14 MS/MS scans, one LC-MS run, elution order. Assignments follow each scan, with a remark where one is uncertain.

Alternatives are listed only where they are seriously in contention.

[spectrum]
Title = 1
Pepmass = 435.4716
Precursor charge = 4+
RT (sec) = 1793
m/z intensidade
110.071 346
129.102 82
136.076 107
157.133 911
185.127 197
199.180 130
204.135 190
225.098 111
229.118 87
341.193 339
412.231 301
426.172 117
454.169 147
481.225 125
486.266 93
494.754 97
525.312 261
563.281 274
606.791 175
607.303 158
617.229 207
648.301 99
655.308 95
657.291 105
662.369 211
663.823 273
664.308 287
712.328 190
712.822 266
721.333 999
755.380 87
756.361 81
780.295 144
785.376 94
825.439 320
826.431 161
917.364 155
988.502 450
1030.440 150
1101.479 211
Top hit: ALLNN(+0.98)SHYYHLAHGK
Estimated confidence: 50%
Lower-ranked matches: ALLN(+0.98)NSHYYHLAHGK - 45%
From protein: Dihydrolipoyl dehydrogenase, mitochondrial (Dld, Q6P6R2)
Fragment assignments for the first candidate:
110.071 → immonium H
129.102 → y1-H2O
136.076 → immonium Y
157.133 → a2
185.127 → b2
204.135 → y2
225.098 → int SH
341.193 → y3
412.231 → y4
454.169 → int NN(+0.98)SH
481.225 → y12+++
494.754 → y8++
525.312 → y5
563.281 → y9++
606.791 → y10++
655.308 → b11-H2O++
662.369 → y6
664.308 → y11++
712.328 → y12-H2O++
712.822 → y12-NH3++
721.333 → y12++
825.439 → y7
988.502 → y8

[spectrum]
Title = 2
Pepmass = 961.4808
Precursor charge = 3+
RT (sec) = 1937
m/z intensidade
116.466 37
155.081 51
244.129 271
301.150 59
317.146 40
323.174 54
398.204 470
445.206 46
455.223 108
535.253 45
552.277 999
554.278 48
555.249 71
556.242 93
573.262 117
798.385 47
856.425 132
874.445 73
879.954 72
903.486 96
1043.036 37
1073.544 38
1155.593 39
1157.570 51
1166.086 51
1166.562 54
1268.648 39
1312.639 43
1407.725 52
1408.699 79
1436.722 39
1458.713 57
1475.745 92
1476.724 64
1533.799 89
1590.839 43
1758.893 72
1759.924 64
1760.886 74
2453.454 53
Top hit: QTSQQPAGPPAQQRPPPQGGPPQPGPGPQ
Estimated confidence: 90%
PTMs: none
Precursor error: -0.5 ppm
Share of listed intensity explained: 71%
Cleavages seen: 11 of 28
From protein: Synapsin-1 (Syn1, P09951)
Residues whose order the peaks leave open: Q1-S3, P6-G8, P9-R14, P15-G20, P21-Q23, P28-Q29
Fragment assignments:
155.081 → int GP
244.129 → y2
301.150 → y3
317.146 → b3
323.174 → int PPQ
398.204 → y4
445.206 → b4
455.223 → y5
535.253 → y6-NH3
552.277 → y6
555.249 → b5-H2O
556.242 → b5-NH3
573.262 → b5
798.385 → b8
874.445 → y9
1043.036 → y21++
1155.593 → y24++
1157.570 → b23-NH3++
1166.086 → b23++
1458.713 → b14-NH3
1475.745 → b14

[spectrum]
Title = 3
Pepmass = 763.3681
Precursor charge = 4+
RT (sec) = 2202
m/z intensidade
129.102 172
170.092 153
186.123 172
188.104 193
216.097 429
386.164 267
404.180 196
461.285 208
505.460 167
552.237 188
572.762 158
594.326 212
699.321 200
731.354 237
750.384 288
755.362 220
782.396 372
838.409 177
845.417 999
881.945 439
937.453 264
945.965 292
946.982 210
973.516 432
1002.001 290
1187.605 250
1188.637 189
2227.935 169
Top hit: NTSTINN(+0.98)GTQQQAQSM(+15.99)AATIKPGDDWKK
Estimated confidence: 70%
Lower-ranked matches: NTSTIN(+0.98)NGTQQQAQSM(+15.99)AATIKPGDDWKK - 15%
Fragment assignments for the first candidate:
129.102 → y1-H2O
188.104 → a2
216.097 → b2
386.164 → b4-H2O
404.180 → b4
461.285 → y3
594.326 → y10++
782.396 → y14++
845.417 → y7
881.945 → y16++
937.453 → y17-NH3++
945.965 → y17++
973.516 → y8

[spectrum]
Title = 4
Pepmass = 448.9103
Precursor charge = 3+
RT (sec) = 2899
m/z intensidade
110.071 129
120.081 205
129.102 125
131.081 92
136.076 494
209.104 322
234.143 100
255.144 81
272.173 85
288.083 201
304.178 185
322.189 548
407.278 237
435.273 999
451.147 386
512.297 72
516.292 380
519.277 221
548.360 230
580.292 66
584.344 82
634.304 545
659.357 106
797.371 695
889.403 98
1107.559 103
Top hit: HALIIYDD(+57.02)LSK
Estimated confidence: 70%
Fragment assignments:
110.071 → immonium H
129.102 → y1-H2O
136.076 → immonium Y
209.104 → b2
234.143 → y2
288.083 → int DD(+57.02)
304.178 → b3-H2O
322.189 → b3
407.278 → a4
435.273 → b4
451.147 → int YDD(+57.02)
519.277 → y4
548.360 → b5
634.304 → y5
797.371 → y6

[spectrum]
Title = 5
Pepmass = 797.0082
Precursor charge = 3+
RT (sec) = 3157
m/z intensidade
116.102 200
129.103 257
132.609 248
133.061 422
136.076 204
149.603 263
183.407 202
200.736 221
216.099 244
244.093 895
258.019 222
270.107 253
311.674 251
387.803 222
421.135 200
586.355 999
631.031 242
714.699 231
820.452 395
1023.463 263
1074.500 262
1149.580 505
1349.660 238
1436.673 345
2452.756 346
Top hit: DQAGEYEC(+57.02)SAEN(+0.98)DVSFPDVKK
Estimated confidence: 85%
PTMs: carbamidomethylation on C8 and deamidation on N12
Precursor error: -1.5 ppm
Share of listed intensity explained: 50%
Cleavages seen: 6 of 20
From protein: Neuronal growth regulator 1 (Negr1, Q9Z0J8)
Residues whose order the peaks leave open: D1-Q2, A3-C8, A10-E11, N12-V14, S15-F16, P17-K21
Fragment assignments:
129.103 → y1-H2O
136.076 → immonium Y
216.099 → a2
244.093 → b2
586.355 → y5
820.452 → y7
1149.580 → y10
1349.660 → y12
1436.673 → y13

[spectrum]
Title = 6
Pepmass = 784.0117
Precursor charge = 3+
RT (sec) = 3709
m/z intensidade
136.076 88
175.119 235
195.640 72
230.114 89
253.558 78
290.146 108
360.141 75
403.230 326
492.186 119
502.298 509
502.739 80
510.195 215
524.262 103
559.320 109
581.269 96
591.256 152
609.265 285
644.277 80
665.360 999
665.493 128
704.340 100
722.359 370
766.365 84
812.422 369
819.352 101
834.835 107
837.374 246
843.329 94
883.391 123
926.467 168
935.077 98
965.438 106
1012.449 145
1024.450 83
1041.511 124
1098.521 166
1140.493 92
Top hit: (+57.02)-EGEHVIDQGDDGDNFYVIDR
Estimated confidence: 60%
Lower-ranked matches: EGEH(+57.02)VIDQGDDGDNFYVIDR - 10%
Fragment assignments for the first candidate:
136.076 → immonium Y
175.119 → y1
290.146 → y2
403.230 → y3
492.186 → b4-H2O
502.298 → y4
510.195 → b4
581.269 → a5
591.256 → b5-H2O
609.265 → b5
665.360 → y5
704.340 → b6-H2O
722.359 → b6
812.422 → y6
819.352 → b7-H2O
834.835 → b15-NH3++
837.374 → b7
843.329 → b15++
926.467 → y7
965.438 → b8
1041.511 → y8
1098.521 → y9

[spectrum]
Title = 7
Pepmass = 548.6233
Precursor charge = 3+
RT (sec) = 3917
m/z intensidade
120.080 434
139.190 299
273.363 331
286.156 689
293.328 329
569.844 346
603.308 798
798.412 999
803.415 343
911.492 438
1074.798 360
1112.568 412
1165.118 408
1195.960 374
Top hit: VWFVSNIDGTH(+57.02)IAK
Estimated confidence: 20%
Lower-ranked matches: VWFVSNID(+57.02)GTHIAK - 10%
Fragment assignments for the first candidate:
120.080 → immonium F
286.156 → b2
798.412 → y7
911.492 → y8
1112.568 → y10

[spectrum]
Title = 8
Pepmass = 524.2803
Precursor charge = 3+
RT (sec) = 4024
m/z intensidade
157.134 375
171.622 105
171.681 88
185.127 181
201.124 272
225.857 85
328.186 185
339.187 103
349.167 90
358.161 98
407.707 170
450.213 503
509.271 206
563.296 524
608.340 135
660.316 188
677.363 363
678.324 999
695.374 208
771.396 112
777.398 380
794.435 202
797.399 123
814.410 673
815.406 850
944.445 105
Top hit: VPTPNVSVVDLTC(+57.02)R(+14.02)
Estimated confidence: 90%
PTMs: carbamidomethylation on C13 and methylation on R14
Precursor error: +0.4 ppm
Share of listed intensity explained: 54%
Cleavages seen: 8 of 13
Residues whose order the peaks leave open: V1-N5, C13-R14
Fragment assignments:
328.186 → int VDL
349.167 → y2
450.213 → y3
509.271 → b5
563.296 → y4
608.340 → b6
660.316 → y5-H2O
677.363 → b7-H2O
678.324 → y5
695.374 → b7
777.398 → y6
794.435 → b8

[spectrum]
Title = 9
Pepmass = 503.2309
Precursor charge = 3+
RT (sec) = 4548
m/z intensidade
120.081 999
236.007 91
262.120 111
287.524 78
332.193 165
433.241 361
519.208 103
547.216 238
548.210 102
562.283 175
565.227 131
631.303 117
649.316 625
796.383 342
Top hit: DSFNTFFSETGAGK
Estimated confidence: 90%
PTMs: none
Precursor error: +5.4 ppm
Share of listed intensity explained: 90%
Cleavages seen: 6 of 13
Residues whose order the peaks leave open: D1-T5, G11-K14
Fragment assignments:
120.081 → immonium F
262.120 → int FN
332.193 → y4
433.241 → y5
547.216 → b5-H2O
562.283 → y6
565.227 → b5
631.303 → y7-H2O
649.316 → y7
796.383 → y8

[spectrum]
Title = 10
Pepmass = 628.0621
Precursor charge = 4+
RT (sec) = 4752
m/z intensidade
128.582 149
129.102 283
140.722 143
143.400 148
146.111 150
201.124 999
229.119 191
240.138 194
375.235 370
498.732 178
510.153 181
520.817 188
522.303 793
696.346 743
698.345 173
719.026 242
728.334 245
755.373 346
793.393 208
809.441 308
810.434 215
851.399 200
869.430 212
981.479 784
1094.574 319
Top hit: DLQSAEKEEQEKLGDIC(+71.04)FSLR
Estimated confidence: 40%
Fragment assignments:
201.124 → a2
229.119 → b2
375.235 → y3
522.303 → y4
696.346 → y5
793.393 → b14++
809.441 → y6
869.430 → y14++
981.479 → y8
1094.574 → y9

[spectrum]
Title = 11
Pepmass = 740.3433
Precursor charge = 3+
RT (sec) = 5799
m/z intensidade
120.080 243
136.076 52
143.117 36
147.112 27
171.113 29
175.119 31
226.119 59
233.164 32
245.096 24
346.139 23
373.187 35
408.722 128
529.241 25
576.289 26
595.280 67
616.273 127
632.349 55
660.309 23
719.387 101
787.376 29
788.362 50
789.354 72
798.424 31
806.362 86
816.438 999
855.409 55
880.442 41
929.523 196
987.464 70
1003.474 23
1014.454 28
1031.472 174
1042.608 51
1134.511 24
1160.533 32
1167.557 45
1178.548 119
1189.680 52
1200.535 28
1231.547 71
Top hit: GILSC(+57.02)EASAVPM(+15.99)AEFQW(+31.99)FK
Estimated confidence: 35%
Fragment assignments:
120.080 → immonium F
143.117 → a2
147.112 → y1
171.113 → b2
616.273 → y9++
660.309 → b6
787.376 → y5
987.464 → y7
1134.511 → y8
1231.547 → y9

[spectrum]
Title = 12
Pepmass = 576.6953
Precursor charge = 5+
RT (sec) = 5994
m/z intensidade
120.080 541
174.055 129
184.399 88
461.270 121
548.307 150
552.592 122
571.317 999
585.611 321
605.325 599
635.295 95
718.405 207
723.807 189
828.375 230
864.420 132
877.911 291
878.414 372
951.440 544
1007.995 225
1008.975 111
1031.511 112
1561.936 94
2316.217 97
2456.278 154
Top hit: RKEN(+0.98)GWYDEEHPLVFLFLGSSGIGK
Estimated confidence: 75%
Fragment assignments:
120.080 → immonium F
461.270 → y5
548.307 → y6
552.592 → b13+++
585.611 → b14+++
605.325 → y7
718.405 → y8
828.375 → b13++
877.911 → b14++
878.414 → b14++ iso1
951.440 → b15++
1007.995 → b16++

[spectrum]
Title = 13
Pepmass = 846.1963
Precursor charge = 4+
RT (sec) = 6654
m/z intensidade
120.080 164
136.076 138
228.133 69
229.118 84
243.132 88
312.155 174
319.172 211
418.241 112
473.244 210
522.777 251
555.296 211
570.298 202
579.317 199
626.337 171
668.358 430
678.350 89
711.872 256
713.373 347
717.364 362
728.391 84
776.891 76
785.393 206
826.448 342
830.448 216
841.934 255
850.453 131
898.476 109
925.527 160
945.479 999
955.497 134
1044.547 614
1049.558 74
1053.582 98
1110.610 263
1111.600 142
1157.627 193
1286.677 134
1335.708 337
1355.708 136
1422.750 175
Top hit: (+57.02)-RNELFLDVLESVNLLM(+15.99)SPQGQVLSAHVSGR
Estimated confidence: 40%
Lower-ranked matches: RNE(+57.02)LFLDVLESVNLLM(+15.99)SPQGQVLSAHVSGR - 25%
Fragment assignments for the first candidate:
120.080 → immonium F
228.133 → int NL
229.118 → int LD
243.132 → int EL
319.172 → y3
418.241 → y4
473.244 → b7++
522.777 → b8++
555.296 → y5
570.298 → b4
579.317 → b9++
626.337 → y6
668.358 → y13++
678.350 → b11-H2O++
711.872 → y14++
713.373 → y7
717.364 → b5
785.393 → y15++
826.448 → y8
830.448 → b6
841.934 → y16++
850.453 → b14++
898.476 → y17++
925.527 → y9
945.479 → b7
955.497 → y18++
1044.547 → b8
1053.582 → y10
1110.610 → y11
1157.627 → b9
1286.677 → b10
1335.708 → y13
1355.708 → b11-H2O
1422.750 → y14

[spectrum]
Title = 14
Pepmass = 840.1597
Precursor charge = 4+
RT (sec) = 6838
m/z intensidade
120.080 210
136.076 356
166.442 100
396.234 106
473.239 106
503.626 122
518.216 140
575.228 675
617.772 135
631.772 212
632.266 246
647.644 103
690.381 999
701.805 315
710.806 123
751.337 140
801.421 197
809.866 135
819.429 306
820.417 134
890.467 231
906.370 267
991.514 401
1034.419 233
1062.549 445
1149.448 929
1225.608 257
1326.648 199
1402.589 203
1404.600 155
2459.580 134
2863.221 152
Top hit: VEN(+0.98)HYDFQDIASVVALTQTYATAEPFIDAK
Estimated confidence: 80%
Fragment assignments:
120.080 → immonium F
136.076 → immonium Y
473.239 → int PFID
575.228 → b9++
631.772 → b10++
690.381 → y6
701.805 → b12-H2O++
710.806 → b12++
751.337 → b13-H2O++
801.421 → y7-H2O
809.866 → b14++
819.429 → y7
890.467 → y8
906.370 → b7
991.514 → y9
1034.419 → b8
1062.549 → y10
1149.448 → b9
1225.608 → y11
1326.648 → y12
1402.589 → b12-H2O

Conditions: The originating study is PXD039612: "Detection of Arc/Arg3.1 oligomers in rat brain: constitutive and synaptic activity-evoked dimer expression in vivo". This sample is of Rattus norvegicus origin. Peptides were produced with trypsin as the protease. Fragmentation: HCD; instrument: Orbitrap Exploris 480.